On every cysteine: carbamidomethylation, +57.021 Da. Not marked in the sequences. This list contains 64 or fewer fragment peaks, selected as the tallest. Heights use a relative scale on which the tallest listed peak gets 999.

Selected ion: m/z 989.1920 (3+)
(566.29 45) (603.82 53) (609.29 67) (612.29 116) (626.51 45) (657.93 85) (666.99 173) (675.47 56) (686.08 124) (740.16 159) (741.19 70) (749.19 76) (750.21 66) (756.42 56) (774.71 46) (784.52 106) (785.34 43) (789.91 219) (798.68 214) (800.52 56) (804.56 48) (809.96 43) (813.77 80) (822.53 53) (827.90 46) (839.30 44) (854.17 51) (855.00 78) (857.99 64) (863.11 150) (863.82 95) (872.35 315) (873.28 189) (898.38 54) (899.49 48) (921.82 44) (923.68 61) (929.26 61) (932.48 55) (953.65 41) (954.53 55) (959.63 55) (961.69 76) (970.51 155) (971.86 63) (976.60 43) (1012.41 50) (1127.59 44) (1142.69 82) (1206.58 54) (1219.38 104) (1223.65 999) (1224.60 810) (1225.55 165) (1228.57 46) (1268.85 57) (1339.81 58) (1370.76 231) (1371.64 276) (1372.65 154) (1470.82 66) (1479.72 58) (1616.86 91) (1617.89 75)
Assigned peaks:
784.52,y7
898.38,y8
1223.65,y11
612.29,y11++
1370.76,y12
686.08,y12++
1616.86,y14
822.53,b8
675.47,b14++
749.19,b15++
798.68,b16++
872.35,b17++
1206.58,y11-NH3
804.56,b8-H2O
932.48,b10-H2O
740.16,b15-H2O++
863.11,b17-H2O++
789.91,b16-H2O++ or b16-NH3++
785.34,y7 isotope
1224.60,y11 isotope
1617.89,y14 isotope
Likeliest peptide: QKAPNSPVAGQATVFVFPDLNTGNTTYK
Certainty: very likely, 90%
Other candidates: none
Modified residues: none; Calculated monoisotopic mass: 2964.4981 Da; Mass error: +18.9 ppm; Order not fixed by the main ion series: Q1-V8, A9-V14, P18-L20, T22-K28

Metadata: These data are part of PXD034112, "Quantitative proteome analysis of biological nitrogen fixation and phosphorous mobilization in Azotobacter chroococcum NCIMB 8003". Cells washed in phosphate buffer, sonicated, proteins precipitated with 2D Clean-Up kit, resuspended in urea buffer; label-free LC-MS/MS on Orbitrap Fusion. Sample conditions: organism: Azotobacter chroococcum; strain: NCIMB 8003; material: cells. The digestion used trypsin. Mass spectrometer Orbitrap Fusion, fragmentation CID. The fragment scans are low resolution (about ±0.5 m/z).